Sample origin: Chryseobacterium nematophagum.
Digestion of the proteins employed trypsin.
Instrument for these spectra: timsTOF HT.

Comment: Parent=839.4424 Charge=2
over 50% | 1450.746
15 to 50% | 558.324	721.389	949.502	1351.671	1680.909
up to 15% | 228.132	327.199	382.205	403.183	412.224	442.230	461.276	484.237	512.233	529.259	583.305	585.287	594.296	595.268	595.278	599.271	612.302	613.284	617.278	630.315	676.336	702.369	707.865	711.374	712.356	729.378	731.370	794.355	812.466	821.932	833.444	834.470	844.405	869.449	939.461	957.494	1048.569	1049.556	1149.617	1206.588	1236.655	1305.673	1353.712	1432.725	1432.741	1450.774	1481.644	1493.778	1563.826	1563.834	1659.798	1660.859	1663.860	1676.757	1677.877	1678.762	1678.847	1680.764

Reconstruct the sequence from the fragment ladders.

Given a precursor m/z of 839.4424 and a charge of 2+, the neutral mass equals 1676.870 Da.

The y series goes from the C-terminus, and its starting value is water plus a proton (19.018):
y 461.276: +442.258 = a stretch that the mass alone does not identify
y 558.324: +97.048 = P
y 721.389: +163.065 = Y
y 834.470: +113.081 = L/I
y 949.502: +115.032 = D
y 1048.569: +99.067 = V
y 1149.617: +101.048 = T
y 1236.655: +87.038 = S
y 1351.671: +115.016 = maybe D
y 1450.746: +99.075 = V
y 1563.826: +113.080 = L/I
Difference between MH+ and the last y ion: 114.05 = N

The b series goes from the N-terminus, and its starting value is a proton (1.007):
b2 228.132: +227.125 = a gap that could be A + R, or L/I + N, or Q + V
b3 327.199: +99.067 = V
b4 442.230: +115.031 = maybe D
b5 529.259: +87.029 = S
b6 630.315: +101.056 = T
b7 729.378: +99.063 = V
b8 844.405: +115.027 = D
b9 957.494: +113.089 = L/I

The steps fix NLV<115.031>STVDLYP<442.258>, where a mass stands for residues that they leave open. Mass does not tell L from I, so L stands for either.

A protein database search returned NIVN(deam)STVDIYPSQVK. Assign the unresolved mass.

N(deam) weighs 115.027, for the gap of 115.031.
SQVK weighs 442.254, for the gap of 442.258.
The whole peptide comes to 1676.862 Da, against 1676.870 measured.

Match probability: 99%
Annotated peaks: 461.276 (y4); 558.324 (y5); 721.389 (y6); 834.470 (y7); 949.502 (y8); 1048.569 (y9); 1149.617 (y10); 1236.655 (y11); 1351.671 (y12); 676.336 (y12(2+)); 1450.746 (y13); 1563.826 (y14); 228.132 (b2); 327.199 (b3); 442.230 (b4); 529.259 (b5); 630.315 (b6); 729.378 (b7); 844.405 (b8); 957.494 (b9); 1432.725 (y13-H2O); 512.233 (b5-NH3); 612.302 (b6-H2O); 613.284 (b6-NH3); 711.374 (b7-H2O); 712.356 (b7-NH3); 1677.877 (prec); 403.183 (int VN(deam)ST)